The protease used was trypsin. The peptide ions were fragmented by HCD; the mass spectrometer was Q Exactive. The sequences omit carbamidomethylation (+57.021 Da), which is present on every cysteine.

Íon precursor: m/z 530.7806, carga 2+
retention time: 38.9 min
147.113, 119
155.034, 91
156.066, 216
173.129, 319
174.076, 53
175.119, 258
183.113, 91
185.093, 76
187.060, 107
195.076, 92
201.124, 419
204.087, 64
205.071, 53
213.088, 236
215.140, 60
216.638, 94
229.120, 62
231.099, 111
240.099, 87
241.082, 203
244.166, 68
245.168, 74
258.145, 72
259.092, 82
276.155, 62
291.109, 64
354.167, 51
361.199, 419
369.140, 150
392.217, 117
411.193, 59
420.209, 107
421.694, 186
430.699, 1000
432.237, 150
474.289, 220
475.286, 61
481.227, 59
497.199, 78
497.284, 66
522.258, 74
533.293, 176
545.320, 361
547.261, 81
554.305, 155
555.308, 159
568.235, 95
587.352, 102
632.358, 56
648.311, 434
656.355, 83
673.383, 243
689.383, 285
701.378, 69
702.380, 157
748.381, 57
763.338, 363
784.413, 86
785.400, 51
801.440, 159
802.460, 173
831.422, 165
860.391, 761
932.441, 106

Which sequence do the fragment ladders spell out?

Precursor m/z = 530.7806, charge = 2+, neutral mass = 1059.547 Da.

y series, C-terminal residue first, counted from water plus a proton (19.018):
y1 147.113: +128.095 = K
y2 276.155: +129.042 = E
y4 420.209: +144.054 = tentatively G + S, order unknown
y5 533.293: +113.084 = L/I
y6 632.358: +99.065 = V
y7 689.383: +57.025 = G
y8 802.460: +113.077 = L/I
MH+ - last y ion: 258.09 = a mass that would fit E + E

b ions, from the N-terminus, starting at a proton (1.007):
b2 259.092: +258.085 = a mass that would fit E + E
b 785.400: +526.308 = a stretch of undetermined residues
MH+ minus water minus the last b ion: 257.14 = tentatively E + K, or R + T, order unknown

Reading, N- to C-terminus: [258.085]LGVL[144.054]EK (unresolved stretches are given as masses). Mass does not tell L from I, so L stands for either.

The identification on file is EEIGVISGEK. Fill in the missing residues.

258.085: EE, 258.085 by calculation
144.054: SG, 144.053 by calculation
Whole peptide: calculated 1059.545 Da, measured 1059.547.

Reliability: 0.99
Matched peaks:
147.113: y1
276.155: y2
420.209: y4
533.293: y5
632.358: y6
689.383: y7
802.460: y8
259.092: b2
785.400: b8
258.145: y2-H2O
241.082: b2-H2O
354.167: b3-H2O
411.193: b4-H2O
231.099: a2
522.258: p-NH3(2+)
Another precursor seems to contribute: VTPDTDWAR, charge 2, m/z 530.76; its peaks: y1 175.119, b2 201.124, y3 432.237, y4 547.261, y5 648.311, y6 763.338, y7 860.391